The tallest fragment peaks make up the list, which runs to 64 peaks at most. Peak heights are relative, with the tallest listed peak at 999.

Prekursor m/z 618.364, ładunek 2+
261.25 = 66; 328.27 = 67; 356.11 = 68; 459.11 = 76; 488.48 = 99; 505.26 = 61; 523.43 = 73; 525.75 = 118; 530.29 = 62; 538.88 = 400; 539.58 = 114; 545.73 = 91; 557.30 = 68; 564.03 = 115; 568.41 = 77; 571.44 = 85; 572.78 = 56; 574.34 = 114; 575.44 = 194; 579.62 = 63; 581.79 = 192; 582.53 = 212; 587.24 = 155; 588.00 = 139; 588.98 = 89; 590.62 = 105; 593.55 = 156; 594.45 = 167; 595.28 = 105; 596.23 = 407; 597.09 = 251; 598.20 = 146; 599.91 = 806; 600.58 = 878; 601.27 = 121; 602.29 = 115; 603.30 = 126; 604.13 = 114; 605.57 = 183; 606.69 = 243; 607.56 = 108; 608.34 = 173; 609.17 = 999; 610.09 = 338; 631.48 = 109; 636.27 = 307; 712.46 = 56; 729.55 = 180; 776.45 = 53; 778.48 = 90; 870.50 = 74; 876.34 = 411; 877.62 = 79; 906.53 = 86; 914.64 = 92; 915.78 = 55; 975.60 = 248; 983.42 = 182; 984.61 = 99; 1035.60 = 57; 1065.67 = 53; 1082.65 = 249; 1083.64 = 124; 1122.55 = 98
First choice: IFVFEPPPGVK(+6.02) (good)
Elemental formula: C56[13C]6H92N12O14
Share of listed intensity explained: 31%
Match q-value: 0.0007
Taxon: Mus musculus
Precursor neutral mass: 1234.713 Da
Residues the ladder does not order: P6-K11
Matched peaks: 261.25 (b2), 488.48 (y9²⁺), 600.58 (y6), 609.17 (precursor-H2O²⁺), 636.27 (b5), 712.46 (y7-NH3), 729.55 (y7), 876.34 (y8), 975.60 (y9), 1065.67 (b10-H2O), 1122.55 (y10)

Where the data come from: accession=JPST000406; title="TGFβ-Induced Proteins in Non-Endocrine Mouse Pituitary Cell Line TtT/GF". The sample is from Mus musculus. Sample conditions: strain: TtT/GF; material: cultured cells; silac mix: vehicle (light) and TGFβ (heavy); fraction: fraction 13. Proteolysis was carried out with trypsin. Acquisition was done on LTQ Orbitrap. Fragment tolerance: 0.5 m/z.